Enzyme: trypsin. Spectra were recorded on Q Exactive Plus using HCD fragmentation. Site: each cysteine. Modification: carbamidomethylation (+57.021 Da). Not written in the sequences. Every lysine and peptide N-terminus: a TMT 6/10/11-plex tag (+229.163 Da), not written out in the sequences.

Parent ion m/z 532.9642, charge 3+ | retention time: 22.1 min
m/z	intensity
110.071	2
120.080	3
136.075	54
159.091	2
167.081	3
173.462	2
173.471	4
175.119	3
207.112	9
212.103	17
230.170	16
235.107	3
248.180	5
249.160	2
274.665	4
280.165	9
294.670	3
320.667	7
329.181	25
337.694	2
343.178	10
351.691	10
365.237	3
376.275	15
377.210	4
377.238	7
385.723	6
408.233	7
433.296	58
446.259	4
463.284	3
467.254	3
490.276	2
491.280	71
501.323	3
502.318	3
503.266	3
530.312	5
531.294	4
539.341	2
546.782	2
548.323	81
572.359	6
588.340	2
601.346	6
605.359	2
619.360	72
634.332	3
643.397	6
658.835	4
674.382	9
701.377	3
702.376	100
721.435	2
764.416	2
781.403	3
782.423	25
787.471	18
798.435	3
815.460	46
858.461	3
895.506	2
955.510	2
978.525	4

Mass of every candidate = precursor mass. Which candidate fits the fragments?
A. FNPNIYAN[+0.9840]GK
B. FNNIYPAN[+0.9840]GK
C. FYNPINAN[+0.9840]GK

Select A (FNPNIYAN[+0.9840]GK). Tally of matched b and y ions: 12 for A, 8 for B and 7 for C.

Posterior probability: 99%
Assignments:
702.38,b4
548.32,y3
619.36,y4
491.28,b2
433.30,y2
136.08,Imm-Y
815.46,b5
782.42,y5
212.10,internal-NP
230.17,intact tag
376.28,y1
674.38,a4
207.11,internal-YA-CO
377.24,b1
601.35,y4-H2O
530.31,y3-H2O
274.67,y3++
531.29,y3-NH3
978.53,b6
120.08,Imm-F
235.11,internal-YA
463.28,a2
798.44,b5-NH3
895.51,y6